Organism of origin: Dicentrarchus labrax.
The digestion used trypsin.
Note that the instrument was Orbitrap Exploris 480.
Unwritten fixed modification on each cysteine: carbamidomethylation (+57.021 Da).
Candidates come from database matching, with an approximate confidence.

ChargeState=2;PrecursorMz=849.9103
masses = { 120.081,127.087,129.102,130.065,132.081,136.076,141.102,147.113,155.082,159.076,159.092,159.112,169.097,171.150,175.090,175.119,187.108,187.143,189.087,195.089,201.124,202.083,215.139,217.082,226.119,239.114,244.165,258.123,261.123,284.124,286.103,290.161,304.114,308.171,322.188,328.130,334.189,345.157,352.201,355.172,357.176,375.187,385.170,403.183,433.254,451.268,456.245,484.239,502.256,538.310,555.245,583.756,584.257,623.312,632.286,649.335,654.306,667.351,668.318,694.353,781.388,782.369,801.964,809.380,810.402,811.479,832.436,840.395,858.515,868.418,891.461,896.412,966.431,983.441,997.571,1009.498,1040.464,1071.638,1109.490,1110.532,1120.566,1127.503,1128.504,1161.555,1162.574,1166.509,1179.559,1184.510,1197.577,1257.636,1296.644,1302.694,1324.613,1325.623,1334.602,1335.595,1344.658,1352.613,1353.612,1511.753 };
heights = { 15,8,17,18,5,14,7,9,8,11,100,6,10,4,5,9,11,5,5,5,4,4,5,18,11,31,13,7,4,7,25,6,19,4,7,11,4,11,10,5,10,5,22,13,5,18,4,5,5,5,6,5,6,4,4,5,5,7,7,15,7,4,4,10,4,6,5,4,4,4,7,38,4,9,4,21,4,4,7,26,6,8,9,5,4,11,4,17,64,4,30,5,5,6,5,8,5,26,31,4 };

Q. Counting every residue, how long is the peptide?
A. The peptide has 16 residues.

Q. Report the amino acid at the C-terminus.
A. R (arginine).

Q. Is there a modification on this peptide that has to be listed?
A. No modifications to list.

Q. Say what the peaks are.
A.
175.12	y1 +R
322.19	y2 +F
623.31	y5 +TAE
694.35	y6 +A
809.38	y7 +D
896.41	y8 +S
1009.50	y9 +I
1197.58	y11 +ST
1296.64	y12 +V
217.08	b2 +TD
304.11	b3 +S
403.18	b4 +V
502.26	b5 +V
1179.56	y11-H2O
286.10	b3-H2O
385.17	b4-H2O
484.24	b5-H2O
189.09	a2
375.19	a4
120.08	imm(F)

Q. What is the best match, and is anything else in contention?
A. TDSVVSTISDATAEFR, very strong, 99%

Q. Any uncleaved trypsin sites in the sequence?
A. Zero.